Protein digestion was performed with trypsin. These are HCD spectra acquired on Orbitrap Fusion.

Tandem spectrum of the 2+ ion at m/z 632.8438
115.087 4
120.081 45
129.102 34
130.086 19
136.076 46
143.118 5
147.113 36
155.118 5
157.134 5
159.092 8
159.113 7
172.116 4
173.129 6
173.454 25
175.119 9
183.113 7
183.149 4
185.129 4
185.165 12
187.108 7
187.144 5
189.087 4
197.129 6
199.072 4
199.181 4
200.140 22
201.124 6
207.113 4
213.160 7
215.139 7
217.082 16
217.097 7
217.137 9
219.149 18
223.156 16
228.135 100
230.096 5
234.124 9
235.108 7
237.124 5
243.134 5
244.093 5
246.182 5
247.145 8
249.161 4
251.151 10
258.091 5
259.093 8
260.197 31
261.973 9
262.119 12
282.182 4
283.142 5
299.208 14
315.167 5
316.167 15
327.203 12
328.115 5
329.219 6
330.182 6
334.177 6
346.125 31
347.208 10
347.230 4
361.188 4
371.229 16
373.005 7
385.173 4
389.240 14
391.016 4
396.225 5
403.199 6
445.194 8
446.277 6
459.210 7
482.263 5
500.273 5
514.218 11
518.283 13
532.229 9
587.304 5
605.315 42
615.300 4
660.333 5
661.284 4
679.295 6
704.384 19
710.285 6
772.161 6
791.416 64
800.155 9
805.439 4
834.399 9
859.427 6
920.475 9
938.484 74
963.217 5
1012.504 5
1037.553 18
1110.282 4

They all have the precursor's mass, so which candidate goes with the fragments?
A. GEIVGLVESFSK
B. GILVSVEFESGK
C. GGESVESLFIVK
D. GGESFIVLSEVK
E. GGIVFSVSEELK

GGIVFSVSEELK (E). Matched b and y ions: 1 for A, 1 for B, 3 for C, 3 for D and 11 for E.

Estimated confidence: 0.99
Identified fragments:
147.113,y(1)+
260.197,y(2)+
389.240,y(3)+
518.283,y(4)+
605.315,y(5)+
704.384,y(6)+
791.416,y(7)+
938.484,y(8)+
1037.553,y(9)+
228.135,b(3)+
327.203,b(4)+
129.102,y(1)-H2O+
130.086,y(1)-NH3+
371.229,y(3)-H2O+
500.273,y(4)-H2O+
587.304,y(5)-H2O+
920.475,y(8)-H2O+
200.140,a(3)+
299.208,a(4)+
159.113,internal-SV-CO
185.165,internal-IV-CO
187.108,internal-SV
189.087,internal-SE-CO
199.072,internal-SE-H2O
207.113,internal-FS-CO
213.160,internal-IV
215.139,internal-EL-CO
217.082,internal-SE
217.097,internal-FS-H2O
219.149,internal-VF-CO
235.108,internal-FS
243.134,internal-EL
247.145,internal-VF
259.093,internal-EE
316.167,internal-VFS-H2O
328.115,internal-SEE-H2O
334.177,internal-VFS
346.125,internal-SEE
445.194,internal-VSEE
459.210,internal-SEEL
120.081,immonium F